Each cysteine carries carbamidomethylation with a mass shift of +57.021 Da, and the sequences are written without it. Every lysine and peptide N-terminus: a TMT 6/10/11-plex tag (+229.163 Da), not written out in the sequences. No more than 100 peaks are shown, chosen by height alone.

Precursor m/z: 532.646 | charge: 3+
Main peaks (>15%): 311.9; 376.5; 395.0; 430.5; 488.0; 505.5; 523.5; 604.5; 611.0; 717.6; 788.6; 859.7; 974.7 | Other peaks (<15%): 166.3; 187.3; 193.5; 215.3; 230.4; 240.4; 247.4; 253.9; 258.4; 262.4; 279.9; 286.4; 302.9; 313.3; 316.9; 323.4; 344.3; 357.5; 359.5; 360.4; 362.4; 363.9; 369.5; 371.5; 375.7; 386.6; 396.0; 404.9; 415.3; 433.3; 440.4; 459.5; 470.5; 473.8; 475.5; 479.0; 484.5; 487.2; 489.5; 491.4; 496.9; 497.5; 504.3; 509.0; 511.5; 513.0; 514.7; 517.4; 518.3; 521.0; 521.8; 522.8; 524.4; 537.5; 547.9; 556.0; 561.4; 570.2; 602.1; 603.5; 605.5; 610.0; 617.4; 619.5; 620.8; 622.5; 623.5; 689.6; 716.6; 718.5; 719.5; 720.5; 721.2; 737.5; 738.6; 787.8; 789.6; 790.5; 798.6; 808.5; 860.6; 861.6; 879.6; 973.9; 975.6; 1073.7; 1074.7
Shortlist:
1. NFILAADVM[Oxidation]K | 99%
Mods: oxidation on M9
Explained intensity: 85%
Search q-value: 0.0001
Protein match: Cleavage and polyadenylation specificity factor subunit 1 (CPSF1, Q10570)
Position in protein: 1220-1229
Observed mass: 1594.916 Da
Stretches of unproven order: N1-I3
Explained peaks:
m/z 523.5: y2
m/z 395.0: b5(2+)
m/z 430.5: b6(2+)
m/z 974.7: b7
m/z 376.5: y1
m/z 717.6: b4
m/z 611.0: b9(2+)
m/z 488.0: b7(2+) or y7-H2O(2+)
m/z 788.6: b5
m/z 505.5: y2-H2O
m/z 311.9: y3(2+)
m/z 604.5: b3
m/z 859.7: b6
m/z 737.5: y4
m/z 369.5: y4(2+)
m/z 622.5: y3
m/z 537.5: b8(2+)
m/z 404.9: y5(2+)
m/z 359.5: b4(2+) or y1-NH3
m/z 262.4: y2(2+)
m/z 440.4: y6(2+)
m/z 602.1: b9-H2O(2+)
m/z 524.4: y2 isotope
m/z 719.5: y4-H2O
m/z 808.5: y5
m/z 1073.7: b8
m/z 718.5: b4 isotope
m/z 790.5: y5-H2O
m/z 496.9: y7(2+)
m/z 789.6: b5 isotope
m/z 860.6: b6 isotope
m/z 738.6: y4 isotope
m/z 605.5: b3 isotope
m/z 623.5: y3 isotope
m/z 720.5: y4-H2O isotope
m/z 1074.7: b8 isotope

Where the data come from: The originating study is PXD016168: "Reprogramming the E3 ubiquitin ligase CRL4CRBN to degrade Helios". This one is from Homo sapiens. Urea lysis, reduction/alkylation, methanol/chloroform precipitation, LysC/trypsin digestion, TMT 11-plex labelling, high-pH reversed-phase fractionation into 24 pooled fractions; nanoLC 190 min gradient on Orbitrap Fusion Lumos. Sample details: run type: fraction series; strain: Jurkat; material: cells; health: T-cell acute lymphoblastic leukemia cell line; time: 4 hours; tmt channels: vehicle (DMSO) x3, ALV1 1 µM, ALV2 1 µM; fraction: 12. Proteins were digested with trypsin. MS instrument: Orbitrap Fusion Lumos | fragmentation: CID. MS2 resolution: low (0.5 m/z tolerance).